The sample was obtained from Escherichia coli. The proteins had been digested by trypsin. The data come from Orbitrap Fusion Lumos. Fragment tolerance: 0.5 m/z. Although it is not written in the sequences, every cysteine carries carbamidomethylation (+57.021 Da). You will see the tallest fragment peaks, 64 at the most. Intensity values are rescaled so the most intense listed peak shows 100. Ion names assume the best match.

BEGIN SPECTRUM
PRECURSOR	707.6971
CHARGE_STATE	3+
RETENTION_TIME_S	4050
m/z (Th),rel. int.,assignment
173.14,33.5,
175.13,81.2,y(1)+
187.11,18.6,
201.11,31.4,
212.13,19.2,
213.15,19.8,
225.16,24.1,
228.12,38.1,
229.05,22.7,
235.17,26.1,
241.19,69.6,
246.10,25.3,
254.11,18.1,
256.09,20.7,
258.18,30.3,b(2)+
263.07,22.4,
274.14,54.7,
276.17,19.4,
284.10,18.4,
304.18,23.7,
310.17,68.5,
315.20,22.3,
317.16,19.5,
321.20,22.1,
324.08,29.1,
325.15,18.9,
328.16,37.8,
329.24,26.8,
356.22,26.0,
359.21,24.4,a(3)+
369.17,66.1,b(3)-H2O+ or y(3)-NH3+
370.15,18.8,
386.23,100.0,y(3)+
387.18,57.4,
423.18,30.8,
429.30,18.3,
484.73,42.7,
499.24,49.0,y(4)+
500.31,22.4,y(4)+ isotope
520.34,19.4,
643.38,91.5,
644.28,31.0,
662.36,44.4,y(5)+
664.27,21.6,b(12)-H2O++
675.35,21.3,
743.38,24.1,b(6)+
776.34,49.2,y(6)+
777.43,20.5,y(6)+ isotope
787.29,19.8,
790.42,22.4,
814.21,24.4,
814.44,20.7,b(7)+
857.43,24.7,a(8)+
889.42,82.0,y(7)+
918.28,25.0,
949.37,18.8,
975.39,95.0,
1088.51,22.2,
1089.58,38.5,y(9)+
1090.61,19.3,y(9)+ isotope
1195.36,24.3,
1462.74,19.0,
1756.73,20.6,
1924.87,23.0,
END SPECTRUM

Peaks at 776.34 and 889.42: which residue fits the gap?
The gap equals 113.08 and corresponds to leucine or isoleucine (L/I), which has a residue mass of 113.08.

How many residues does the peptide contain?
Its length is 18 residues.

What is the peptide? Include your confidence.
TREKVEAAM(+15.99)AELNYIPNR
Est. probability: 99%